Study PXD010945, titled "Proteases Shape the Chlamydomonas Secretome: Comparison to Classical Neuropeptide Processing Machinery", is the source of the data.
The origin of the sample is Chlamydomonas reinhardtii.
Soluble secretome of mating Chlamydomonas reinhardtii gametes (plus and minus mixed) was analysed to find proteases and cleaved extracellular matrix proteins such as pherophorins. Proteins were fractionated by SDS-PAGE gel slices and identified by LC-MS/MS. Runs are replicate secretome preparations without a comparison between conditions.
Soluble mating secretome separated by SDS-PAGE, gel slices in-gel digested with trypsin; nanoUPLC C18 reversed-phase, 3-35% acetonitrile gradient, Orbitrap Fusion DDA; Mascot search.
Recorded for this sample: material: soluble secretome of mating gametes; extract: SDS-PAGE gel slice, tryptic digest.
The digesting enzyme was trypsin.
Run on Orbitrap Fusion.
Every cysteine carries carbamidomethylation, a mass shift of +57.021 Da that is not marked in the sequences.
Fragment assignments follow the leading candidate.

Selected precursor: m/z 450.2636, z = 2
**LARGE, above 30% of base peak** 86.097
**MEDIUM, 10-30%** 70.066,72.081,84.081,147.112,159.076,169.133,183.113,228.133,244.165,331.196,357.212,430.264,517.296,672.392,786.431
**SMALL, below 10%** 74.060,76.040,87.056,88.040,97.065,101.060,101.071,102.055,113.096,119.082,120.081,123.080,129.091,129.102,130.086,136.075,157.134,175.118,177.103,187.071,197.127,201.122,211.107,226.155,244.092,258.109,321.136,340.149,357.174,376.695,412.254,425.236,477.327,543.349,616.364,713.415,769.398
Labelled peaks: 147.112 y1 +K, 244.165 y2 +P, 331.196 y3 +S, 430.264 y4 +V, 543.349 y5 +L, 672.392 y6 +E, 786.431 y7 +N, 228.133 b2 +LN, 357.174 b3 +E, 129.102 y1-H2O, 130.086 y1-NH3, 226.155 y2-H2O, 412.254 y4-H2O, 769.398 y7-NH3, 211.107 b2-NH3, 340.149 b3-NH3, 244.092 internal NE, 70.066 immonium P, 72.081 immonium V, 84.081 immonium K-NH3, 86.097 immonium L/I, 87.056 immonium N, 102.055 immonium E
Best match: LNELVSPK (confidence 99%)
Chemical formula: C40H70N10O13 | Monoisotopic mass: 898.5124 Da | Precursor mass error: +0.3 ppm | Share of listed intensity explained: 68% | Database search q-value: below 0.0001 | Protein's organism: Chlamydomonas reinhardtii | Residues the ladder does not order: none